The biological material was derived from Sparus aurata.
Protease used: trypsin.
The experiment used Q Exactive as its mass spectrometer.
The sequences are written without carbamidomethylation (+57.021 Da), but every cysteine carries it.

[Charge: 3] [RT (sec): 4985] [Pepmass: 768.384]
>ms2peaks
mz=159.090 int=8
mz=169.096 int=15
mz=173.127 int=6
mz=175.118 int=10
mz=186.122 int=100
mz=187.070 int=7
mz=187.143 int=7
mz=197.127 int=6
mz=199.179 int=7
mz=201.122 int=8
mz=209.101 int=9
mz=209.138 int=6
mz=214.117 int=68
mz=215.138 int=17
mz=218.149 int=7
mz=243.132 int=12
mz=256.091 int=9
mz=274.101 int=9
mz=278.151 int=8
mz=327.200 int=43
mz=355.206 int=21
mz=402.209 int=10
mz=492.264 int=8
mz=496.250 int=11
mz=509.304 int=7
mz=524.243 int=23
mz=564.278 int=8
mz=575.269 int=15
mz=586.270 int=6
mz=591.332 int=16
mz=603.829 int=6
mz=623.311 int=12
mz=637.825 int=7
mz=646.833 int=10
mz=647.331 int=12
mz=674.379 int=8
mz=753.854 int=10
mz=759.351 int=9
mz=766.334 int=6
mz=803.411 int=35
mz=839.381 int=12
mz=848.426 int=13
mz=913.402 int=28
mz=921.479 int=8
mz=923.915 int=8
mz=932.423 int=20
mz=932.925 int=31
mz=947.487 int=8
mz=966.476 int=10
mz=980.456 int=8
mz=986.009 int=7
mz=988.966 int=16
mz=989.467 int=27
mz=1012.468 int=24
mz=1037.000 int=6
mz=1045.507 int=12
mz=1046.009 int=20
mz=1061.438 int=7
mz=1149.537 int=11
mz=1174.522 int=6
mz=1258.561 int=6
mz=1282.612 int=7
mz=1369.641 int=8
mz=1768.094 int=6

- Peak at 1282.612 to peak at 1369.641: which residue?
  The difference is 87.029, which corresponds to serine (S), residue mass 87.032.

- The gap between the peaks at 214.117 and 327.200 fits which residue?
  Difference 113.083, in line with leucine or isoleucine (L/I) (residue mass 113.084).

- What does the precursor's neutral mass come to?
  Mass (neutral) 2302.130 Da, computed as (m/z − 1.00728) × 3.

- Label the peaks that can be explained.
  y2 +AK = 218.149, y3 +H = 355.206, y4 +H = 492.264, y5 +V = 591.332, y7 +PD = 803.411, y7(2+) = 402.209, y8 +Y = 966.476, y11 +STQ = 1282.612, y12 +S = 1369.641, y13(2+) +H = 753.854, y15(2+) +GN = 839.381, y16(2+) +W = 932.423, y17(2+) +I = 988.966, y18(2+) +I = 1045.507, b2 +NV = 214.117, b3 +I = 327.200, y2-NH3 = 201.122, y16-NH3(2+) = 923.915, y17-NH3(2+) = 980.456, y18-NH3(2+) = 1037.000, a2 = 186.122, int HA = 209.101, int PDVHH = 586.270, imm W = 159.090, y16(2+)+i = 932.925, y17(2+)+i = 989.467, y18(2+)+i = 1046.009

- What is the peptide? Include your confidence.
  NVIIWGNHSSTQYPDVHHAK [99%]
Probable second peptide in the scan: DASLHVFSDASGAMK (2+), giving b2 = 187.070, b3 = 274.101, y2 = 278.151, b5 = 524.243, y6 = 564.278, b6 = 623.311, y8 = 766.334, y9 = 913.402, y10 = 1012.468, b13 = 1258.561